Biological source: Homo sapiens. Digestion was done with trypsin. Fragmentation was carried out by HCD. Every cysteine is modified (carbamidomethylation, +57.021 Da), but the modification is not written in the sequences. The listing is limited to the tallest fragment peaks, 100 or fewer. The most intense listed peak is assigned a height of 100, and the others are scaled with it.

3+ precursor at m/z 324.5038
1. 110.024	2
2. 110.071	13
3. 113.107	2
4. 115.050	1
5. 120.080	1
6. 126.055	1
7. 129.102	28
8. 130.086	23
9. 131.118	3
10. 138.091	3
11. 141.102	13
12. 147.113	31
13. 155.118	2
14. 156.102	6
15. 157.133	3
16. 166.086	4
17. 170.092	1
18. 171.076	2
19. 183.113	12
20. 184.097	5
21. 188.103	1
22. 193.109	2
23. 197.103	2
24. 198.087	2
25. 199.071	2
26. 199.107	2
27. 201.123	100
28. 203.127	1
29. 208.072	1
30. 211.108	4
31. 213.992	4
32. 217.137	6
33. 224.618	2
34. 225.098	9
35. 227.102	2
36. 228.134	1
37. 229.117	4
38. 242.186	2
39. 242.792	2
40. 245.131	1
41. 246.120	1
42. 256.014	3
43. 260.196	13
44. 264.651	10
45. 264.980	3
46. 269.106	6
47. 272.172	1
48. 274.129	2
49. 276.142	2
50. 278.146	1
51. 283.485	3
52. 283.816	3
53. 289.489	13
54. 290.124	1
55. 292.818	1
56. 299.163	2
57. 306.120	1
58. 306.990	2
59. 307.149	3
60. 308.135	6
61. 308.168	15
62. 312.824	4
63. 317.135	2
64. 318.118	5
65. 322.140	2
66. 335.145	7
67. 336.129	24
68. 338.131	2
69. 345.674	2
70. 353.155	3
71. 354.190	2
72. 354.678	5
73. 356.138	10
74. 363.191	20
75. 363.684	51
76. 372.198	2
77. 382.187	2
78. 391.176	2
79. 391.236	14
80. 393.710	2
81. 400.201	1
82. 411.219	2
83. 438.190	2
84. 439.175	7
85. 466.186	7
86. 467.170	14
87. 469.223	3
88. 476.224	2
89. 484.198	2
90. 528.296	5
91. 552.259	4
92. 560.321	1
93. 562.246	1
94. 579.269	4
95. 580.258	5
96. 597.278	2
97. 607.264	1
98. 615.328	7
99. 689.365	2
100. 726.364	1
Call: DLQSHMIK - 99%
Modified residues: none | Monoisotopic mass: 970.4906 Da | Mass error: -1.1 ppm | Explained intensity: 62% | Protein: Zinc finger and BTB domain-containing protein 48 (ZBTB48, P10074) | Residues: 392-399
Fragment annotation: y1 147.113 | y2 260.196 | y3 391.236 | y4 528.296 | y4^2 264.651 | y5 615.328 | y5^2 308.168 | y6^2 372.198 | b2 229.117 | y1-H2O 129.102 | y1-NH3 130.086 | y2-H2O 242.186 | y5-H2O^2 299.163 | y6-NH3 726.364 | y6-H2O^2 363.191 | y6-NH3^2 363.684 | b2-H2O 211.108 | a2 201.123 | SH-CO internal 197.103 | MI-CO internal 217.137 | SH internal 225.098 | MI internal 245.131 | HM internal 269.106 | QSH-H2O internal 335.145 | QSH internal 353.155 | SHM internal 356.138 | SHMI internal 469.223 | QSHM internal 484.198 | imm H 110.071